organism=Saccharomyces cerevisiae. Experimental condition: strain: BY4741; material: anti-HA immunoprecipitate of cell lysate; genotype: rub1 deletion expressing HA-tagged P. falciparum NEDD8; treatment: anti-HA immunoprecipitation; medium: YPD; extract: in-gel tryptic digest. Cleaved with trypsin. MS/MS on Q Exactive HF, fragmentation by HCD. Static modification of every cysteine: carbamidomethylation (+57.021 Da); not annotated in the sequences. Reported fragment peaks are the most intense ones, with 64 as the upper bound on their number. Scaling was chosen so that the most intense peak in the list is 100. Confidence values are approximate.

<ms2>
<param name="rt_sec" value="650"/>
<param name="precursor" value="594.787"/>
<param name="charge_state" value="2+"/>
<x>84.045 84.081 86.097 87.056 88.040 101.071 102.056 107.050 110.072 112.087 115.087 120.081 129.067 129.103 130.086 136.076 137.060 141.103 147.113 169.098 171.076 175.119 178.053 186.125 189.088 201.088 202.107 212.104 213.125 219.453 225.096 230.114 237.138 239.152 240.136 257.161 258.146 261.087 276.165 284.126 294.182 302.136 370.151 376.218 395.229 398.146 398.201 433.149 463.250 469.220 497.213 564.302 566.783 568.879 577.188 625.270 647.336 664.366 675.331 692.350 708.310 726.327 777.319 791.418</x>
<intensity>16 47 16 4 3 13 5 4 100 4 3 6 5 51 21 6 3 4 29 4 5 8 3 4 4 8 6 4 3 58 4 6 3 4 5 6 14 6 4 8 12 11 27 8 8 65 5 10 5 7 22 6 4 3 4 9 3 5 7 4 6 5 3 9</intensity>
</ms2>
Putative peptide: YN[Ammonia-loss]HVQTSTQK
How sure: 0.70
Alternatives: none
Ions assigned:
84.05,imm(Q-NH3)
84.08,imm(K-NH3)
101.07,imm(Q)
110.07,imm(H)
129.10,y1-H2O
130.09,y1-NH3
136.08,imm(Y)
147.11,y1
171.08,internal-TS-H2O
189.09,internal-TS
212.10,internal-QT-H2O
230.11,internal-QT
257.16,y2-H2O
258.15,y2-NH3
261.09,b2
370.15,a3
376.22,y3
398.15,b3
463.25,y4
469.22,a4
497.21,b4
564.30,y5
625.27,b5
675.33,y6-NH3
692.35,y6
708.31,b6-H2O
726.33,b6
791.42,y7